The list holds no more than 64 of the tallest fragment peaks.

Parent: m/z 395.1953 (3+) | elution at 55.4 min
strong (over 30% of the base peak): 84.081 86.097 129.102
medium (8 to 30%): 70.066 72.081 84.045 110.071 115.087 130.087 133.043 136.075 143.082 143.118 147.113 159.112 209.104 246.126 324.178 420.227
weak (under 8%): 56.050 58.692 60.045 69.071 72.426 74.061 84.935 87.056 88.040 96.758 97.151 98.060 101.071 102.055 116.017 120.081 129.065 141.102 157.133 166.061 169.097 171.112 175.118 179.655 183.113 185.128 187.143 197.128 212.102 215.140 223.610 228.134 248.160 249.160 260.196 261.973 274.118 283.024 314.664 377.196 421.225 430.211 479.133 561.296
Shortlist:
1) AHPANC[+57.0215]IC[+57.0215]LK (prob. 0.95)
Calculated monoisotopic mass: 1182.5638 Da | From protein: Uncharacterized protein (TRIADDRAFT_20906, B3RNZ7) | Location: 205-214 | Observed mass: 1182.564 Da | Order taken from the database: A1-H2, P3-A4, C6-I7
Peak labels: imm(P) 70.066 | y(1)++ 74.061 | imm(K-NH3) 84.081 | imm(L/I) 86.097 | imm(N) 87.056 | imm(H) 110.071 | y(1)-H2O 129.102 | y(1)-NH3 130.087 | imm(C(cam)) 133.043 | int. PA-CO 141.102 | y(1) 147.113 | int. PA 169.097 | b(2) 209.104 | b(5)++ 246.126 | y(2) 260.196 | b(4) 377.196 | y(3) 420.227

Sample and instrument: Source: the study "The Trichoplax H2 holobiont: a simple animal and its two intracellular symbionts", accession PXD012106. This one is from Trichoplax sp. H2. Sample conditions: material: whole animals. The proteins were cleaved with trypsin. How were the spectra acquired? On Q Exactive, using HCD.